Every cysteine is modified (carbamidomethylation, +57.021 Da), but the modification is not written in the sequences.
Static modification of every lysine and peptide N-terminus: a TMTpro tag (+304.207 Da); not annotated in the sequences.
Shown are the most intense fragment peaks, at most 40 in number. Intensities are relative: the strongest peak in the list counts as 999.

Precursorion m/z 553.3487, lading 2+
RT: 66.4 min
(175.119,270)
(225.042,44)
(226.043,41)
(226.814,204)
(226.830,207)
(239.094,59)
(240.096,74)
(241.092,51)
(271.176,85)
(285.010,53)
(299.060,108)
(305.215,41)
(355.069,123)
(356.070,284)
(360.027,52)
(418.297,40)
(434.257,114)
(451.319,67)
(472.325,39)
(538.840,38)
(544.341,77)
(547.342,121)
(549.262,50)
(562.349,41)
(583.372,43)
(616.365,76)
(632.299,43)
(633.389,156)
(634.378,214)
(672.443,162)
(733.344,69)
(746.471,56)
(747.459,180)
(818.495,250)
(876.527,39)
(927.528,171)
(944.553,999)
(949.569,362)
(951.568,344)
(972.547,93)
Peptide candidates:
#1 ELSLALR: 0.98
Mods: only the fixed ones; Monoisotopic mass: 1104.6827 Da; Explained intensity: 29%; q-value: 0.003; Species: Bdellovibrio bacteriovorus; Precursor neutral mass: 1104.683 Da; Residues the ladder does not order: none
Assigned peaks:
mz,ion
175.119,y1
818.495,b5
634.378,b3
747.459,b4
672.443,y6
547.342,b2
434.257,b1
271.176,y2-NH3
544.341,precursor-H2O²⁺
616.365,b3-H2O
305.215,tag ion
472.325,y4
Probably co-isolated: GVTAIITM[Oxidation]TESGR, 3+, precursor 552.64. Ions: y5 549.262, b3 562.349, b4 633.389, b5 746.471

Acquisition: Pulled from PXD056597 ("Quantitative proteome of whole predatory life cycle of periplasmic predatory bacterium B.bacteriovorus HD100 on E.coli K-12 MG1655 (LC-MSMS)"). The sample comes from Bdellovibrio bacteriovorus HD100. Conditions of this sample: strain: HD100 and K-12 MG1655; material: cell pellet; genotype: wild type; medium: Ca/HEPES buffer. Cleavage enzyme: trypsin. The instrument in this experiment was Orbitrap Fusion Lumos.